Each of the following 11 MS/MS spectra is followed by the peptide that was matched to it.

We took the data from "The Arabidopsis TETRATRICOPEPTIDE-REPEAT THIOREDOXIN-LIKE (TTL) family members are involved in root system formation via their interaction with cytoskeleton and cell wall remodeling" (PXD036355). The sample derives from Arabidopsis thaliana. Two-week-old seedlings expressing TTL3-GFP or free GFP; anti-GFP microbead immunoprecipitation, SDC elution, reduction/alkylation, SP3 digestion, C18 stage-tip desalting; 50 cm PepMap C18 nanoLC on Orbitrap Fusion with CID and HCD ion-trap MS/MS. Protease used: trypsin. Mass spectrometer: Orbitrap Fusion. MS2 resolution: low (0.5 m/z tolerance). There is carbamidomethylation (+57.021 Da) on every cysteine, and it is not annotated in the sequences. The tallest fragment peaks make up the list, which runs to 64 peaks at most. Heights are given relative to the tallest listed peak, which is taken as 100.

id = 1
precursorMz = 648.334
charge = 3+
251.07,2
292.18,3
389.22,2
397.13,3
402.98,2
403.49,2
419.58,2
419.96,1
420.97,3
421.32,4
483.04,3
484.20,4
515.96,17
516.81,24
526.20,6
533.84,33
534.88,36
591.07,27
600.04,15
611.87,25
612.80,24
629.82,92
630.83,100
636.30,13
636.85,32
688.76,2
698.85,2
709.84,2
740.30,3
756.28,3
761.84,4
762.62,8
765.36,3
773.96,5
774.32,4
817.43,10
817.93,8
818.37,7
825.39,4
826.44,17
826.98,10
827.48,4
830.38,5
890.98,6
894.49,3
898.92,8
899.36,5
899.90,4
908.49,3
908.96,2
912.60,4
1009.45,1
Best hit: YKEKESEHSSLVELHK - confident, 99%
Labelled peaks:
  397.13 y3
  526.20 y4
  825.39 y7
  912.60 y8
  761.84 y13²⁺
  826.44 y14²⁺
  292.18 b2
  421.32 b3
  765.36 b6
  773.96 b13²⁺
  830.38 b14²⁺
  898.92 b15²⁺
  600.04 b15³⁺
  817.43 y14-H2O²⁺

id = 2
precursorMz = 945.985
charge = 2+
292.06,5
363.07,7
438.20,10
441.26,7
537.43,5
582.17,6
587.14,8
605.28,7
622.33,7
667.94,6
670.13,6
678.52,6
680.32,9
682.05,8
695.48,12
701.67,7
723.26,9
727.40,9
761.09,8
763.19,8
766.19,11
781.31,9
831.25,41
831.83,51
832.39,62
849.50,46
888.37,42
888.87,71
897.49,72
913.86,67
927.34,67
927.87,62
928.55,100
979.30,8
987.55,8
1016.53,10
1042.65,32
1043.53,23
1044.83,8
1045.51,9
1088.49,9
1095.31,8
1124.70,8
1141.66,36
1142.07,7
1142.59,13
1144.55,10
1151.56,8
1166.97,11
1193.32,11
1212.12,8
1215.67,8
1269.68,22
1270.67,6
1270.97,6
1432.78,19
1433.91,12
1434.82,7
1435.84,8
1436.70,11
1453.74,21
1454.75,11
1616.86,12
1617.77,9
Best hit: NNTEYKVEAFSAVYKK - confident, 99%
Labelled peaks:
  438.20 y3
  537.43 y4
  695.48 y6
  1042.65 y9
  1141.66 y10
  1269.68 y11
  1432.78 y12
  831.83 y14²⁺
  888.87 y15²⁺
  622.33 b5
  849.50 b7
  1453.74 b13
  727.40 b13²⁺
  1616.86 b14
  678.52 y6-NH3
  1124.70 y10-NH3
  441.26 b4-H2O
  605.28 b5-NH3
  1435.84 b13-H2O
  1436.70 b13-NH3
  1043.53 y9+i
  1270.67 y11+i
  1433.91 y12+i
  1454.75 b13+i
  1617.77 b14+i

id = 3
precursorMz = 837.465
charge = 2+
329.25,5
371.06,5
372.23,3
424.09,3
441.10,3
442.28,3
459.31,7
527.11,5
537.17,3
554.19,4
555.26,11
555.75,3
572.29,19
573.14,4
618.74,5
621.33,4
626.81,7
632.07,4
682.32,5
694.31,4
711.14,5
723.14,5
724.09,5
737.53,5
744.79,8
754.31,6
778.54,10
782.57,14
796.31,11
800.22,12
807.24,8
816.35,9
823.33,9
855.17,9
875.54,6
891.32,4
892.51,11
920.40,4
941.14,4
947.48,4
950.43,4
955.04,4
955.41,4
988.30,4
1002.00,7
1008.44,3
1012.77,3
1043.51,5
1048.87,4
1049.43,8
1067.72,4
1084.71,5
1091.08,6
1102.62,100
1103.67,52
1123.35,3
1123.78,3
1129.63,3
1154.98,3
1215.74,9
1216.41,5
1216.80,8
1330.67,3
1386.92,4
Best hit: NSSGLLPLPLYSGLSR - probable, 90%
Labelled peaks:
  682.32 y6
  892.51 y8
  1102.62 y10
  1215.74 y11
  459.31 b5
  572.29 b6
  782.57 b8
  778.54 y7-NH3
  875.54 y8-NH3
  1084.71 y10-H2O
  329.25 b4-NH3
  442.28 b5-NH3
  555.26 b6-NH3
  573.14 b6+i
  1103.67 y10+i

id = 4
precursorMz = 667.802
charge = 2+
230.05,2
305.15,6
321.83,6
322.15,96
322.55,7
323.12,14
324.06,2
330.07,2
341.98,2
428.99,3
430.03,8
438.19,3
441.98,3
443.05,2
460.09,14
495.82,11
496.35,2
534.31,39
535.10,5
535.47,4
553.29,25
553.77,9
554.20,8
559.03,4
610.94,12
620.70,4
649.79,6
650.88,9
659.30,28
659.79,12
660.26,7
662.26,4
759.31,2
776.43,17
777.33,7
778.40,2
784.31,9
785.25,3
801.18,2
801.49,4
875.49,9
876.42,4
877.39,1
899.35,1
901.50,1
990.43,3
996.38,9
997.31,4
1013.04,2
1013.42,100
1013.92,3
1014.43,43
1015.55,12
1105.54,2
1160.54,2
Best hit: NDDDVNKPDFR - confident, 99%
Labelled peaks:
  322.15 y2
  534.31 y4
  662.26 y5
  776.43 y6
  875.49 y7
  438.19 y7²⁺
  990.43 y8
  495.82 y8²⁺
  1105.54 y9
  553.29 y9²⁺
  610.94 y10²⁺
  230.05 b2
  460.09 b4
  801.49 b7
  1013.42 b9
  1160.54 b10
  305.15 y2-NH3
  441.98 b4-H2O
  784.31 b7-NH3
  996.38 b9-NH3
  777.33 y6+i
  785.25 b7-NH3+i
  876.42 y7+i
  997.31 b9-NH3+i

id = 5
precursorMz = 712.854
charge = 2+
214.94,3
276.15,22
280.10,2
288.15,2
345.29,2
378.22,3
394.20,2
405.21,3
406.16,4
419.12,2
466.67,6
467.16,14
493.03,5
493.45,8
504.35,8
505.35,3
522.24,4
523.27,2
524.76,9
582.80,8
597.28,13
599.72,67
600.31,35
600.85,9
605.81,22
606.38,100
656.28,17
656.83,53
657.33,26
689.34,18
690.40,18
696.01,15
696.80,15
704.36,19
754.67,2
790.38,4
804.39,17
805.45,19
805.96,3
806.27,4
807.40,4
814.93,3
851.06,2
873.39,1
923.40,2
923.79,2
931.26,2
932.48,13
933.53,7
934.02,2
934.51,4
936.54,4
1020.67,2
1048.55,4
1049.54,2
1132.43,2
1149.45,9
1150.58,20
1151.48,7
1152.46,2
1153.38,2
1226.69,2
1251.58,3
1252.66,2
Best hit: VDYDKDGKVETR - confident, 99%
Labelled peaks:
  276.15 y2
  405.21 y3
  504.35 y4
  689.34 y6
  804.39 y7
  932.48 y8
  467.16 y8²⁺
  524.76 y9²⁺
  605.81 y10²⁺
  214.94 b2
  378.22 b3
  493.03 b4
  1149.45 b10
  1132.43 b10-NH3
  505.35 y4+i
  933.53 y8+i

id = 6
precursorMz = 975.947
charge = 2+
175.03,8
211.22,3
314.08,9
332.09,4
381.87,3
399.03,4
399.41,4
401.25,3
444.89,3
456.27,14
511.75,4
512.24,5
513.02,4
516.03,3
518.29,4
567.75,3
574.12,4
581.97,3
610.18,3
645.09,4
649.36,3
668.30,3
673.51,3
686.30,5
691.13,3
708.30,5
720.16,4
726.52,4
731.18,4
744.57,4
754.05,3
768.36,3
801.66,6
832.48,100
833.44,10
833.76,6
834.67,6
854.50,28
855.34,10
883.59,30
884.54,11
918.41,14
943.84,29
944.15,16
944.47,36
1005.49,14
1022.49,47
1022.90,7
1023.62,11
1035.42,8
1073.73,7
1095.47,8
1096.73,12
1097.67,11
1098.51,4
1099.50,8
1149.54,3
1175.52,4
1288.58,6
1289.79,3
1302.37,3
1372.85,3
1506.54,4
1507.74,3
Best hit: DSEIAM[Oxidation]GGYQPHHLSHR - probable, 90%
Labelled peaks:
  399.41 y3
  512.24 y4
  649.36 y5
  883.59 y7
  1288.58 y11
  754.05 y13²⁺
  918.41 y16²⁺
  332.09 b3
  516.03 b5
  720.16 b7
  1302.37 b12
  768.36 y6-H2O
  314.08 b3-H2O
  884.54 y7+i

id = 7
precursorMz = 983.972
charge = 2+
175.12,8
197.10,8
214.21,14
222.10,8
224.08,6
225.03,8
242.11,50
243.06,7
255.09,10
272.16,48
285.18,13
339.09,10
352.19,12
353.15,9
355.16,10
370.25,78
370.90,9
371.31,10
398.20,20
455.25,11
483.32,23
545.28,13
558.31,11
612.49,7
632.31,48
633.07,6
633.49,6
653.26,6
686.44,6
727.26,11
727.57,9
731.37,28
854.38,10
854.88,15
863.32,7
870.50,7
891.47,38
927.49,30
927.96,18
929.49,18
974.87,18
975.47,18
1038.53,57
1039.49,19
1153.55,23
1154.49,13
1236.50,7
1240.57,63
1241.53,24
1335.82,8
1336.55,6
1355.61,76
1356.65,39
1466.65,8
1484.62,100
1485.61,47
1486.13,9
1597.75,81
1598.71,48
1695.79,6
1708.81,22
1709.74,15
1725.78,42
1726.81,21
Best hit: LKQIEDSDFCVSCIPR - confident, 99%
Labelled peaks:
  175.12 y1
  272.16 y2
  545.28 y4
  632.31 y5
  731.37 y6
  891.47 y7
  1038.53 y8
  1153.55 y9
  1240.57 y10
  1355.61 y11
  1484.62 y12
  1597.75 y13
  1725.78 y14
  863.32 y14²⁺
  927.49 y15²⁺
  242.11 b2
  370.25 b3
  483.32 b4
  612.49 b5
  727.26 b6
  929.49 b8
  1236.50 b10
  1695.79 b14
  255.09 y2-NH3
  1466.65 y12-H2O
  1708.81 y14-NH3
  854.38 y14-H2O²⁺
  224.08 b2-H2O
  225.03 b2-NH3
  352.19 b3-H2O
  214.21 a2
  974.87 precursor-H2O²⁺
  1039.49 y8+i
  1154.49 y9+i
  1241.53 y10+i
  1356.65 y11+i
  1485.61 y12+i
  1598.71 y13+i
  1709.74 y14-NH3+i
  1726.81 y14+i

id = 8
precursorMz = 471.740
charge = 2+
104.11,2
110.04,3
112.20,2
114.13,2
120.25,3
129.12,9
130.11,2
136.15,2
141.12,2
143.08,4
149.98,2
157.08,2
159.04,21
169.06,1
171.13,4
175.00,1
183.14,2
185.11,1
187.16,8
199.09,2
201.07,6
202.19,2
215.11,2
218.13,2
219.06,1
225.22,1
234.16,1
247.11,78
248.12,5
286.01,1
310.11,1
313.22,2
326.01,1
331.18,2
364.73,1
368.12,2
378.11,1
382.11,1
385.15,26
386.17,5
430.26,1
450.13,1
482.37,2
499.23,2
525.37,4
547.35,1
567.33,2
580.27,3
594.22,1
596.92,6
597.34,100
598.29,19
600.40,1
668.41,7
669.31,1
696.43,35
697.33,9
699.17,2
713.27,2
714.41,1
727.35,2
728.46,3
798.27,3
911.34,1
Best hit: RLDPDVPM - confident, 98%
Labelled peaks:
  247.11 y2
  385.15 b3
  597.34 b5
  696.43 b6
  580.27 b5-NH3
  129.12 a1
  668.41 a6
  386.17 b3+i
  598.29 b5+i
  697.33 b6+i

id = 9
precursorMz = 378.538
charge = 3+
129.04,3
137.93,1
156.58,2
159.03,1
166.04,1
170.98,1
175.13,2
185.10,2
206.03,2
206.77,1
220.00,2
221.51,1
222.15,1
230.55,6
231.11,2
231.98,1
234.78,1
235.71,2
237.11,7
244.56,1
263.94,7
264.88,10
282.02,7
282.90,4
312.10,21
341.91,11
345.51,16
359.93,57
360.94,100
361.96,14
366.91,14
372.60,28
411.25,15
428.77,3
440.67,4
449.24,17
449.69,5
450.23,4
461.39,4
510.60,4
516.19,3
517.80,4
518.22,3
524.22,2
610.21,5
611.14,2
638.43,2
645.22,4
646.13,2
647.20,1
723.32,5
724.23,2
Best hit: VHCVNLVHR - confident, 99%
Labelled peaks:
  175.13 y1
  312.10 y2
  411.25 y3
  524.22 y4
  449.24 y7²⁺
  517.80 y8²⁺
  345.51 y8³⁺
  237.11 b2
  610.21 b5
  723.32 b6
  372.60 precursor-H2O³⁺
  611.14 b5+i
  724.23 b6+i

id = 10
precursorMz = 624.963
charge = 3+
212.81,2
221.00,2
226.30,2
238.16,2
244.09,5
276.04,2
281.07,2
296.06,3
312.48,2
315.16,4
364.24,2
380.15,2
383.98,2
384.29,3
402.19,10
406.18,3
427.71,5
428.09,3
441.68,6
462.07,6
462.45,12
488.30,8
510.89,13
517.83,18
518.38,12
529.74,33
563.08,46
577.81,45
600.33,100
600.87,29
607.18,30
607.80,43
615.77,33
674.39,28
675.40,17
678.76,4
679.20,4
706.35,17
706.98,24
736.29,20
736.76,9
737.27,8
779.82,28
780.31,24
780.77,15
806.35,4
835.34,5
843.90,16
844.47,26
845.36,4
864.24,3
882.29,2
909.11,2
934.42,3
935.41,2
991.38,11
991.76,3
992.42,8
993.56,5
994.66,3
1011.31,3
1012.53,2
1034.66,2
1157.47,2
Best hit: SVKFPDAHGNSTDDASPK - confident, 99%
Labelled peaks:
  244.09 y2
  402.19 y4
  934.42 y9
  991.38 y10
  600.33 y12²⁺
  706.35 y14²⁺
  779.82 y15²⁺
  843.90 y16²⁺
  563.08 y16³⁺
  315.16 b3
  462.45 b4
  674.39 b6
  882.29 b8
  441.68 b8²⁺
  678.76 b13²⁺
  736.29 b14²⁺
  384.29 y4-H2O
  518.38 b10-H2O²⁺
  806.35 b16-H2O²⁺
  935.41 y9+i

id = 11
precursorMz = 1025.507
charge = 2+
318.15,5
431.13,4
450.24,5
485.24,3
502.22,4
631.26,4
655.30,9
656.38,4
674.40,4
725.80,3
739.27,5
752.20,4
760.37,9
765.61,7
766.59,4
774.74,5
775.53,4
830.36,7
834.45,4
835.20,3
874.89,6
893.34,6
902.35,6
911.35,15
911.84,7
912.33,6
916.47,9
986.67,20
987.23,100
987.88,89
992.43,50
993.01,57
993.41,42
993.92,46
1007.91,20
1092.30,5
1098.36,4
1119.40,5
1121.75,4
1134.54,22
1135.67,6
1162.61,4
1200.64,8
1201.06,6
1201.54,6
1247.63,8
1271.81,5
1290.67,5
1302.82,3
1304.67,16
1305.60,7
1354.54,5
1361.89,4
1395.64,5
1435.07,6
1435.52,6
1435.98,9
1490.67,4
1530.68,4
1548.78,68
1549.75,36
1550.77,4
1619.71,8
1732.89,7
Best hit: GKTSQPFGLTSGEEAELGGGK - probable, 90%
Labelled peaks:
  318.15 y4
  431.13 y5
  631.26 y7
  760.37 y8
  1134.54 y12
  1247.63 y13
  1304.67 y14
  1548.78 y16
  502.22 b5
  916.47 b9
  1290.67 b13
  1490.67 b15
  1619.71 b16
  1732.89 b17
  1530.68 y16-H2O
  485.24 b5-NH3
  1135.67 y12+i
  1305.60 y14+i
  1549.75 y16+i